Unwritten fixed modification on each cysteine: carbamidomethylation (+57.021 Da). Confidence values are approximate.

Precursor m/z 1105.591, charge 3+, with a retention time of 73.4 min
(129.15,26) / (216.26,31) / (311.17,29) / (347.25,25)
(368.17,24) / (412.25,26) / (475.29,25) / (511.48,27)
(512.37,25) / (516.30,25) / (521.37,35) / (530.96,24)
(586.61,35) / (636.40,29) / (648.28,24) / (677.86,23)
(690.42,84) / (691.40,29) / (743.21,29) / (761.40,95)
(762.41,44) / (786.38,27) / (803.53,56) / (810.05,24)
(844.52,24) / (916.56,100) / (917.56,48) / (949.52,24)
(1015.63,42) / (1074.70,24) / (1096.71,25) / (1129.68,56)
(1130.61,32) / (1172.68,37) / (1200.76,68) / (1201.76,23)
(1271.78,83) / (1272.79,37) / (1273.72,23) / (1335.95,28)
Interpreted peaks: 347.25 y(3) +VTK; 475.29 y(4) +Q; 690.42 y(6) +SQ; 803.53 y(7) +L; 916.56 y(8) +L; 1015.63 y(9) +V; 1129.68 y(10) +N; 1200.76 y(11) +A; 1271.78 y(12) +A; 648.28 b(6); 761.40 b(7) +L; 1172.68 b(11); 129.15 y(1)-H2O; 786.38 y(7)-NH3; 516.30 b(5)-H2O; 636.40 b(12)++ or y(12)++; 691.40 y(6) iso1; 762.41 b(7) iso1; 917.56 y(8) iso1; 1130.61 y(10) iso1; 1201.76 y(11) iso1; 1272.79 y(12) iso1
Suggested sequence: SGNKFNLPNSLVVLTESNEAANVLLSQQVTK [0.90]
PTMs: none; Monoisotopic mass: 3313.7518 Da; Share of listed intensity explained: 68%; Bond coverage: 12 of 30; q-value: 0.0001; Protein: PAT complex subunit CCDC47 (A0A913WY85); Position in protein: 301-331; Protein's organism: Exaiptasia diaphana; Order not fixed by the main ion series: S1-N6, P8-L11, V12-E19, S26-Q27, V29-K31

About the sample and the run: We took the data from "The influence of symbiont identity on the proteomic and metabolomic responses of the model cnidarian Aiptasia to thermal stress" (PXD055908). Material from Exaiptasia diaphana was analysed. The sample: material: host tissue fraction (symbionts removed). Proteolysis was carried out with trypsin. The mass spectrometer used was Orbitrap Fusion Lumos, with HCD as the fragmentation method. The fragment scans are low resolution (about ±0.5 m/z).